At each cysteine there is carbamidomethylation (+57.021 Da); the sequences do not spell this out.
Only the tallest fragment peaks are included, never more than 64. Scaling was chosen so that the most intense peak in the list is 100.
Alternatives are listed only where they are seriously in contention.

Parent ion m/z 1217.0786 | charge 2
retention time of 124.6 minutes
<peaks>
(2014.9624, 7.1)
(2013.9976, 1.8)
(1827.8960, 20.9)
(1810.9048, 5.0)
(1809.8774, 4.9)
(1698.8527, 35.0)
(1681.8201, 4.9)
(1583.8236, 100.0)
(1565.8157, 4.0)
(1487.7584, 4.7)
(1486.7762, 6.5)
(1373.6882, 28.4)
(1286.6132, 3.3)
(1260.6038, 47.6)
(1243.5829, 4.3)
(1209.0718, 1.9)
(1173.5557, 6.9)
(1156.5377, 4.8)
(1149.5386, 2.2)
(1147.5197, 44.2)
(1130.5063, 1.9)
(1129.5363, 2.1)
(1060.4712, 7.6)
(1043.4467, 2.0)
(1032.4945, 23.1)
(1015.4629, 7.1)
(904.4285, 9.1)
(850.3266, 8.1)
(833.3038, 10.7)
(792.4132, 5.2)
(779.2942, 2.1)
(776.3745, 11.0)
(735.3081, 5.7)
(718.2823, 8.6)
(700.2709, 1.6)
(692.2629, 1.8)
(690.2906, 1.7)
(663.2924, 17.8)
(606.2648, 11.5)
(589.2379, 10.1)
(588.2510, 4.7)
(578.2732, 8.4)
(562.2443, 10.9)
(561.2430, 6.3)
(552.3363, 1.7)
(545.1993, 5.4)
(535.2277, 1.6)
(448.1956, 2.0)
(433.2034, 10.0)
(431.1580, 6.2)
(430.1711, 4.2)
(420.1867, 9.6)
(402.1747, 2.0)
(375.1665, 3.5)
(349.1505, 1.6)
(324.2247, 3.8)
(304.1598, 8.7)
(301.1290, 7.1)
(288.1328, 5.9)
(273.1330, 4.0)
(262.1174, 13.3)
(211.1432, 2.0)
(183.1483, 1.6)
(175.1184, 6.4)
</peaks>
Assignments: 175.1184 is y1, 183.1483 is internal-PL-CO, 211.1432 is internal-PL, 262.1174 is internal-FN, 273.1330 is internal-NW-CO, 288.1328 is b3-H2O, 301.1290 is internal-NW, 304.1598 is y2, 324.2247 is internal-PLL, 349.1505 is internal-SFN, 402.1747 is b4-H2O, 420.1867 is b4, 430.1711 is internal-NWE, 431.1580 is internal-WED, 433.2034 is y3, 448.1956 is internal-FNW, 535.2277 is internal-SFNW, 545.1993 is internal-NWED, 552.3363 is internal-PLLLD, 562.2443 is y4, 578.2732 is a5, 588.2510 is b5-H2O, 589.2379 is b5-NH3, 606.2648 is b5, 663.2924 is y5, 718.2823 is b6-NH3, 735.3081 is b6, 776.3745 is y6, 792.4132 is y13++, 833.3038 is b7-NH3, 850.3266 is b7, 904.4285 is y7, 1015.4629 is y8-NH3, 1032.4945 is y8, 1043.4467 is b9-NH3, 1060.4712 is b9, 1129.5363 is y18-NH3++, 1147.5197 is y9, 1156.5377 is b10-NH3, 1173.5557 is b10, 1243.5829 is y10-NH3, 1260.6038 is y10, 1373.6882 is y11, 1486.7762 is y12, 1565.8157 is y13-H2O, 1583.8236 is y13, 1681.8201 is y14-NH3, 1698.8527 is y14, 1809.8774 is y15-H2O, 1827.8960 is y15
Leading candidate: ASFNWEDPLLLDQQLTEEER, very high, 99%
Chemical formula: C107H161N27O38
Calculated mass: 2432.1496 Da
Precursor error: -2.8 ppm
Matched intensity: 93%
Bond coverage: 16 of 19
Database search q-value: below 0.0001
Stretches of unproven order: A1-N4

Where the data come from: Derived from Pseudomonas aeruginosa PAO1. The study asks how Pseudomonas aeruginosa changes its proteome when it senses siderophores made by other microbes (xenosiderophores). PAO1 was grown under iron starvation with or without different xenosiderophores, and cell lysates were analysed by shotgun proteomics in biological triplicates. The proteins underwent trypsin digestion. The instrument used was Q Exactive.